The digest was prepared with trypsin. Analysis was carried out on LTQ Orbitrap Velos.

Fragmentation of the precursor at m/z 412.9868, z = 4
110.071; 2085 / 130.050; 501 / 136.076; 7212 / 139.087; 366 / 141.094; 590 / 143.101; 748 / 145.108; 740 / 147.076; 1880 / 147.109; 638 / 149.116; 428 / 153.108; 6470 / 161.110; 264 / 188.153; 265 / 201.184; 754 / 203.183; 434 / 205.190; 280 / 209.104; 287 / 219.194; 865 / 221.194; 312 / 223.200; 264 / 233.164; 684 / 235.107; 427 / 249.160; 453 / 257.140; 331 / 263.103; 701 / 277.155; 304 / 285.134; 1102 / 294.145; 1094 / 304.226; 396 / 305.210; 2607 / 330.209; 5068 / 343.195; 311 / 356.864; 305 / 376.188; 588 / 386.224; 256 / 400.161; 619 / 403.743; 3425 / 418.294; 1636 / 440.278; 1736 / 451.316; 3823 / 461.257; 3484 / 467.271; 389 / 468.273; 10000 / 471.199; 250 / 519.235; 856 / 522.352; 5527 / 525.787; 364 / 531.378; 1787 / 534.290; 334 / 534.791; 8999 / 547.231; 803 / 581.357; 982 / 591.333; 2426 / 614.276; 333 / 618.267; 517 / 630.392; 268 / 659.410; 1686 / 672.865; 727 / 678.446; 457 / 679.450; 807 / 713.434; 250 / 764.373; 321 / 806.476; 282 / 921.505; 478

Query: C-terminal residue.
Residue: lysine (K).

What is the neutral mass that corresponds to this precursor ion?
The m/z less the proton mass (1.00728), all multiplied by 4, is 1647.918 Da.

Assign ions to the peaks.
{"451.316": "y1", "522.352": "y2", "659.410": "y3", "330.209": "y3 2+", "806.476": "y4", "403.743": "y4 2+", "921.505": "y5", "461.257": "y5 2+", "534.791": "y6 2+", "356.864": "y6 3+", "591.333": "y7 2+", "468.273": "b1", "581.357": "b2", "525.787": "y6-H2O 2+", "440.278": "a1", "209.104": "int(HA)", "235.107": "int(FD-CO)", "257.140": "int(FH-CO)", "263.103": "int(FD)", "285.134": "int(FH)", "376.188": "int(IFD)", "400.161": "int(DFH)", "471.199": "int(DFHA)", "547.231": "int(FDFH)", "110.071": "H immonium", "136.076": "Y immonium", "305.210": "tag ion"}

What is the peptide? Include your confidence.
(+304.21)-YIFDFHAK(+304.21) 99%